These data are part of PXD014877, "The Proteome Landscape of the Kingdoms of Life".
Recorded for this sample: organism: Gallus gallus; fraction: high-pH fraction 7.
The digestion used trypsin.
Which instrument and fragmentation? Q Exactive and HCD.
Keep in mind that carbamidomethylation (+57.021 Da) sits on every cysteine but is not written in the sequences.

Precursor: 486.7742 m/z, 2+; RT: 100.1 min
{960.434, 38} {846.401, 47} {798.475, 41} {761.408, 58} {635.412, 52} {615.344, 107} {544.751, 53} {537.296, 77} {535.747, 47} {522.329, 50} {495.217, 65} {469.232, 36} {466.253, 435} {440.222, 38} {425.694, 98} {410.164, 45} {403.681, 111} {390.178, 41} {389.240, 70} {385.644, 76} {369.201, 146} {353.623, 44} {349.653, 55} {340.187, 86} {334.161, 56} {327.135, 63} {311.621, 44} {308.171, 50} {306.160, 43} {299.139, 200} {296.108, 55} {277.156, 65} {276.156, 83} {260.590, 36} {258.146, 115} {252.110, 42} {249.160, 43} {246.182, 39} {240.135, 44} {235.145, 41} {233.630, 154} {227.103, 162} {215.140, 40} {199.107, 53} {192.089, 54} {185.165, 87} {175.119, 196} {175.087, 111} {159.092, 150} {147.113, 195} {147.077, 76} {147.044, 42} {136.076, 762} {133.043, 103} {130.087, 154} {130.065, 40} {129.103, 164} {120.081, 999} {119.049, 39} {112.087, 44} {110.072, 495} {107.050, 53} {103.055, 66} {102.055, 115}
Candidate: SSYLYIVK
Match confidence: highly likely
Modifications: none; Elemental formula: C47H73N9O13; Precursor mass error: +1.1 ppm; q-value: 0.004; Measured neutral mass: 971.534 Da; Cleavage: one end was not made by the enzyme; Order taken from the database: Y5-I6
Marked peaks:
- y1-H2O, 129.10
- y1-NH3, 130.09
- Imm-Y, 136.08
- a2, 147.08
- y1, 147.11
- y2, 246.18
- y4, 522.33
- y5, 635.41
- y6, 798.48